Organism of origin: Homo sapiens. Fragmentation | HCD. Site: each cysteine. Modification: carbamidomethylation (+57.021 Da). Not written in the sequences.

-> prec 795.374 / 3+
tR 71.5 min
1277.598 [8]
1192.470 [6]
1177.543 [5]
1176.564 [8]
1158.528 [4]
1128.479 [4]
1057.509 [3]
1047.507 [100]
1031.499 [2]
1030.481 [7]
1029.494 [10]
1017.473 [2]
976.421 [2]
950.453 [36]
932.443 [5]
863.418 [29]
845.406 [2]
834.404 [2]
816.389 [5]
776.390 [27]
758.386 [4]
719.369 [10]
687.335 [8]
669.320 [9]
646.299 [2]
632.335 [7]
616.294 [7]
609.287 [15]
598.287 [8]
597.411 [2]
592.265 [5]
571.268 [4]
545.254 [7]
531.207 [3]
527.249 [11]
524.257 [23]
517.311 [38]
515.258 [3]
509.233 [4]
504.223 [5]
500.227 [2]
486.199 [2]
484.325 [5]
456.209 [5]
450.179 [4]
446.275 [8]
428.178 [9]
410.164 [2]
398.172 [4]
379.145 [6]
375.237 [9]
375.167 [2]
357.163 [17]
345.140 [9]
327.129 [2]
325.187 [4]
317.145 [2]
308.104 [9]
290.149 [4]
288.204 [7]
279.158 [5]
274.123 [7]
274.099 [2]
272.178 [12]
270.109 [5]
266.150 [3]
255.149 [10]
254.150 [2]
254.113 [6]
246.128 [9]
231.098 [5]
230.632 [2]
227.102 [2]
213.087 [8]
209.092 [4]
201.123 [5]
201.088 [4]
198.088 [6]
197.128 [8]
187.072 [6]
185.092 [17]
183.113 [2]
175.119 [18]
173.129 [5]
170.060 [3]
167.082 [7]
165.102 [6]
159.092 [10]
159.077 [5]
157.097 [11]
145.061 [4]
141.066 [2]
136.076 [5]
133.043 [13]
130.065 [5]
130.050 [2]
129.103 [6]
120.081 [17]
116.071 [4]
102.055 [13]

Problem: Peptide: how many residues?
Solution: 24 residues.

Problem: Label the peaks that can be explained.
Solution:
- 102.055: E immonium
- 120.081: F immonium
- 133.043: C(cam) immonium
- 141.066: b2-H2O
- 145.061: internal SG
- 157.097: internal PS-CO
- 159.077: b2
- 167.082: internal PS-H2O
- 173.129: internal TV-CO
- 175.119: y1
- 183.113: internal TV-H2O
- 185.092: internal PS
- 187.072: internal GE
- 198.088: b3-H2O
- 201.123: internal TV
- 209.092: internal EP-H2O
- 213.087: internal ET-H2O
- 227.102: internal EP
- 231.098: internal ET
- 246.128: internal CL-CO
- 274.123: internal CL
- 288.204: y2
- 290.149: internal AAF
- 308.104: internal FC
- 317.145: a4
- 327.129: b4-H2O
- 345.140: b4
- 375.167: internal CLT
- 375.237: y3
- 379.145: internal AFC
- 428.178: b5-H2O
- 446.275: y4
- 450.179: internal AAFC
- 515.258: y11-H2O++
- 517.311: y5
- 524.257: y11++
- 527.249: b6-H2O
- 531.207: internal PSSGSD
- 545.254: b6
- 598.287: b7-H2O
- 616.294: b7
- 632.335: y6
- 669.320: b8-H2O
- 687.335: b8
- 719.369: y7
- 758.386: y8-H2O
- 776.390: y8
- 816.389: b9-H2O
- 834.404: b9
- 845.406: y9-H2O
- 863.418: y9
- 932.443: y10-H2O
- 950.453: y10
- 976.421: b10-H2O
- 1029.494: y11-H2O
- 1030.481: y11-NH3
- 1047.507: y11
- 1158.528: y12-H2O
- 1176.564: y12
- 1277.598: y13

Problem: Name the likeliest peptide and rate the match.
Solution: ASGETVAAFCLTEPSSGSDAASIR [near certain, 99%]

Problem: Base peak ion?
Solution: m/z 1047.507: y11, the last 11 residues (PSSGSDAASIR), charge 1+.

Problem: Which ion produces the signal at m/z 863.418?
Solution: m/z 863.418 corresponds to y9, i.e. the last 9 residues (SGSDAASIR), charge 1+.